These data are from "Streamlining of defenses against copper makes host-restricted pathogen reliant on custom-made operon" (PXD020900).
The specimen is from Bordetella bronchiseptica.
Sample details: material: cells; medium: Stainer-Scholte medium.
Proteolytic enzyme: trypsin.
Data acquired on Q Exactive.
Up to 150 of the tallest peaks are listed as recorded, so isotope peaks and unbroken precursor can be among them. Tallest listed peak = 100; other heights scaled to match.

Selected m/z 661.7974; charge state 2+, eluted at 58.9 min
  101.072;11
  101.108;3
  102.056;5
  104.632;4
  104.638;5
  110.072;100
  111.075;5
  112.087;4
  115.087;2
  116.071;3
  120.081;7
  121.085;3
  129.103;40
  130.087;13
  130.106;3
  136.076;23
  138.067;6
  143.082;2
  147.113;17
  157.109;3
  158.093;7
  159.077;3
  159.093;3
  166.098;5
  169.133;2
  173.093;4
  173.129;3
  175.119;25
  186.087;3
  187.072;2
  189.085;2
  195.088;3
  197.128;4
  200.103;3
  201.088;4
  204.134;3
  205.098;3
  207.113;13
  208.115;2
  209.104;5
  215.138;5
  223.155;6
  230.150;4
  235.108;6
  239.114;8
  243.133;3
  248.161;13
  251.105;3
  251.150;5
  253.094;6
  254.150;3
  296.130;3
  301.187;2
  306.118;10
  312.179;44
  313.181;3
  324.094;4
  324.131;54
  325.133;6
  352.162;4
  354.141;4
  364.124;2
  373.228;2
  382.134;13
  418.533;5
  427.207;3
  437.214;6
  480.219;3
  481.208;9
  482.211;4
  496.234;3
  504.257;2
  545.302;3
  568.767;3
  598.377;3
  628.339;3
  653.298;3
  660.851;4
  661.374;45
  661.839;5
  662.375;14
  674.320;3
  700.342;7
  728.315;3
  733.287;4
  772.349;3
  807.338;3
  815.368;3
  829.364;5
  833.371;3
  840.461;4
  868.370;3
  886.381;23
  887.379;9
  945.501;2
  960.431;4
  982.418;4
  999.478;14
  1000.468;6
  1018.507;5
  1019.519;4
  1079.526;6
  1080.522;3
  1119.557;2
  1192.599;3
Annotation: 110.072 Imm-H, 111.075 Imm-H isotope, 112.087 Imm-R-NH3, 157.109 y1-H2O+, 158.093 y1-NH3+, 159.077 a2+, 159.093 Imm-W, 175.119 y1+, 187.072 b2+, 209.104 int(AH), 223.155 int(HI-CO), 251.150 int(HI), 253.094 int(DH), 306.118 b3-H2O+, 312.179 y2+, 313.181 y2+ isotope, 324.131 b3+, 325.133 b3+ isotope, 427.207 y3+, 437.214 b4+, 568.767 y9++, 728.315 y5+, 829.364 y6+, 868.370 y7-H2O+, 886.381 y7+, 887.379 y7+ isotope, 999.478 y8+
Best candidate: DAHIGTWDDHR
Confidence: secure
Other candidates: -
Modified residues: none
Formula: C56H79N19O19
Precursor mass error: +0.2 ppm
Matched intensity: 44%
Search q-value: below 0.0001
From protein: 3-phosphoshikimate 1-carboxyvinyltransferase (aroA, Q9RND7)
Taxon: Bordetella bronchiseptica
Measured neutral mass: 1321.580 Da
Residues the ladder does not order: D1-A2, W7-D8